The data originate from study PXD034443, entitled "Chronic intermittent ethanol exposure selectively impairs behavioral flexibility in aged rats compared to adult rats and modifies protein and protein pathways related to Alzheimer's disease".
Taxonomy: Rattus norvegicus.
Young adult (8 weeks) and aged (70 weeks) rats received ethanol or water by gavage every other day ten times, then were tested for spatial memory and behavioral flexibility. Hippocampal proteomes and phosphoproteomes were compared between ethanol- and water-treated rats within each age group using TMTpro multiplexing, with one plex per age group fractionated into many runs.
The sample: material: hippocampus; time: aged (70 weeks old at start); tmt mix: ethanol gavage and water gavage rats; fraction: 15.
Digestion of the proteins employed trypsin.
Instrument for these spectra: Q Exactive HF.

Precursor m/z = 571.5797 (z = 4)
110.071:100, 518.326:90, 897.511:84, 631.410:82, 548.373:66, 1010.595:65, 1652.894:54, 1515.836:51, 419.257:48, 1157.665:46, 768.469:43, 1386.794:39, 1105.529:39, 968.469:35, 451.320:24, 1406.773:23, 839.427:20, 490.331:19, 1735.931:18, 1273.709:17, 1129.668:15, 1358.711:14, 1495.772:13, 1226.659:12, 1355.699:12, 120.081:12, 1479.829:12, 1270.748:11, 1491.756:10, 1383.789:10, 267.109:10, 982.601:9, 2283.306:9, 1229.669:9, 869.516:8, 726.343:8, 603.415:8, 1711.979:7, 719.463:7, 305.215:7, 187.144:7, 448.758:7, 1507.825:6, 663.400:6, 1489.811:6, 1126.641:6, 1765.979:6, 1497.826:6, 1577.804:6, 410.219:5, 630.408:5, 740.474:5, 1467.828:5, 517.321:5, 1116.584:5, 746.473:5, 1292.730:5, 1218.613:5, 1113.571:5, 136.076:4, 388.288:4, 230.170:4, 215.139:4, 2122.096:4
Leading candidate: no confident match
Measured neutral mass: 2282.290 Da